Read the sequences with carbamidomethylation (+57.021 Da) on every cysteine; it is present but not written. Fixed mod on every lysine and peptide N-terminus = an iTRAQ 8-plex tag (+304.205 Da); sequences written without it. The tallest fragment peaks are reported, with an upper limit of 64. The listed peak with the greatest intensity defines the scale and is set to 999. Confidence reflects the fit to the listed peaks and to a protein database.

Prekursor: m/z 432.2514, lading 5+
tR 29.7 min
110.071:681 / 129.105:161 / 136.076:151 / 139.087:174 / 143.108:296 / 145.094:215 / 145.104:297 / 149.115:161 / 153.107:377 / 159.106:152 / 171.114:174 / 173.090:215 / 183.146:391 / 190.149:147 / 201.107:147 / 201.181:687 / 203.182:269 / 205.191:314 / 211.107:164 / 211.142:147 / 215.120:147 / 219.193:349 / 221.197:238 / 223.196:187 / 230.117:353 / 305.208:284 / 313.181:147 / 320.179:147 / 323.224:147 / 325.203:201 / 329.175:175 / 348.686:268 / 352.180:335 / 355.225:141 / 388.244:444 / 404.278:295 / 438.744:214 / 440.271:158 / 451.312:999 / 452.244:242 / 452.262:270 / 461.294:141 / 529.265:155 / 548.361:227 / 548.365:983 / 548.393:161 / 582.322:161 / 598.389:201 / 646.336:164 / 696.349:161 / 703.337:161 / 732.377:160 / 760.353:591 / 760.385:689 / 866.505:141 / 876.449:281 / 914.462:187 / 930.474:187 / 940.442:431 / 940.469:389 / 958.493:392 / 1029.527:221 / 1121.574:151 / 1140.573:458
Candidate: M[Oxidation]HGGGPTVTAGLPLPK (0.90)
PTMs: oxidation on M1; Formula: C82[13C]14H161N25[15N]2O26S; Calculated monoisotopic mass: 2156.2237 Da; Intensity explained: 32%; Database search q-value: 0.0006; Protein: C-1-tetrahydrofolate synthase, cytoplasmic (MTHFD1, A0ABI8A560); Position in protein: 706-721; Protein's organism: Felis catus; Observed mass: 2156.221 Da
Assignments:
451.312,y1
548.365,y2
452.244,b1
646.336,b3
703.337,b4
352.180,b4++
760.385,b5
529.265,b8++
582.322,b3-CH4SO
940.469,b7-H2O
1140.573,b9-H2O
110.071,immonium H
305.208,cleaved tag

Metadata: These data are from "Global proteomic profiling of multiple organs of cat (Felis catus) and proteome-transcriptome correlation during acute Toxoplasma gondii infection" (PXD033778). Taxonomy: Felis catus. Sample conditions: time: 7 days post-infection. The protease used was trypsin. Acquisition instrument: TripleTOF 5600.